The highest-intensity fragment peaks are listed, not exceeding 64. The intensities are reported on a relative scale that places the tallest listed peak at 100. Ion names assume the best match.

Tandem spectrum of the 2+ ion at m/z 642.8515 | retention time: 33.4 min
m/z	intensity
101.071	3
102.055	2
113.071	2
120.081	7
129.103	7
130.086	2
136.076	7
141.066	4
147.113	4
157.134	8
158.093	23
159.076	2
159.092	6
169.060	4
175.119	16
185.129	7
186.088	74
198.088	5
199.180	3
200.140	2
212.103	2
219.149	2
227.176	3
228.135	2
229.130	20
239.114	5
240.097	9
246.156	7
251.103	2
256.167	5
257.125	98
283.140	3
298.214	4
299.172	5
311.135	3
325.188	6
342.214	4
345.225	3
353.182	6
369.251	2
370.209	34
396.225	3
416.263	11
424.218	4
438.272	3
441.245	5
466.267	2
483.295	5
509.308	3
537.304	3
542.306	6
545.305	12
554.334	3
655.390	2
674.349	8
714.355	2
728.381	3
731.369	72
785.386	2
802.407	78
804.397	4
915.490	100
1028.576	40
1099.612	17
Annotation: y1 +R 175.119; y2 +A 246.156; y3 +V 345.225; y4 +A 416.263; y5 +E 545.305; y6 +E 674.349; y7 +G 731.369; y8 +A 802.407; y9 +L 915.490; y10 +I 1028.576; y11 +A 1099.612; b2 +NA 186.088; b3 +A 257.125; b4 +I 370.209; b5 +L 483.295; b6 +A 554.334; y8-NH3 785.386; b2-NH3 169.060; b3-H2O 239.114; b3-NH3 240.097; b4-NH3 353.182; b5-NH3 466.267; b6-NH3 537.304; a2 158.093; a3 229.130; a4 342.214; AI-CO internal 157.134; AI internal 185.129; IL-CO internal 199.180; IL internal 227.176; AAI internal 256.167; AIL internal 298.214; AAIL internal 369.251; immonium E 102.055
Sequences that fit:
1. NAAILAGEEAVAR: 0.99
Mods: none
Calculated mass: 1283.6834 Da
Precursor error: +4.0 ppm
Share of listed intensity explained: 86%
Precursor neutral mass: 1283.688 Da
Order taken from the database: N1-A2

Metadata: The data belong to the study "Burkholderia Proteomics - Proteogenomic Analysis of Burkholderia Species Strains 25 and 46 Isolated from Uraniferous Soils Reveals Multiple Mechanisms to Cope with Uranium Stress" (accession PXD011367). Taxonomy: Burkholderia sp. H5.7(2011). The sample: strain: SRS-46; genome: SAMN08567954; material: cells; treatment: untreated (no uranium); dose: 0 µM uranium; time: 1 day; medium: 4 M medium with 0.04% yeast extract. Protease used: trypsin. The instrument used was Q Exactive.